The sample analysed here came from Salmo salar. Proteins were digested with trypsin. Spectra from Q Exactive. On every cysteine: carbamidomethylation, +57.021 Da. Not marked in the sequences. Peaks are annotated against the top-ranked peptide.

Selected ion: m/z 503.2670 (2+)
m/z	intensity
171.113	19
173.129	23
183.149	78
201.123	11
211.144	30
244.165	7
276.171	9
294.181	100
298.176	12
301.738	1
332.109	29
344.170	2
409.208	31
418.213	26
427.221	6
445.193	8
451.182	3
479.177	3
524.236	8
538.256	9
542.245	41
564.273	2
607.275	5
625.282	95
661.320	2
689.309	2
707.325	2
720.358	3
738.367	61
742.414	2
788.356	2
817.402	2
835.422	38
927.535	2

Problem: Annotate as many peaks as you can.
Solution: y2 +FK 294.181; y3 +D 409.208; y4 +E 538.256; y5 +S 625.282; y6 +L 738.367; y7 +P 835.422; y7^2+ 418.213; b2 +VA 171.113; y2-H2O 276.171; y5-H2O 607.275; y6-H2O 720.358; y7-H2O 817.402; internal LS-CO 173.129; internal PL-CO 183.149; internal LS 201.123; internal PL 211.144; internal PLS 298.176; internal SED 332.109; internal PLSE 427.221; internal LSED 445.193; internal SEDF 479.177; internal PLSED 542.245; internal PLSEDF 689.309

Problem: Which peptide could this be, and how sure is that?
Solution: VAPLSEDFK 99%

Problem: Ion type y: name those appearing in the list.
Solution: y2, y3, y4, y5, y6 and y7.

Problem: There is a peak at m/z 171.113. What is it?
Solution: The peak at m/z 171.113 is the ion b2, which here means the first 2 residues (VA), charge 1+.

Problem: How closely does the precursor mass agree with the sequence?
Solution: Compared with the calculated m/z (503.2662), the error amounts to +1.6 ppm.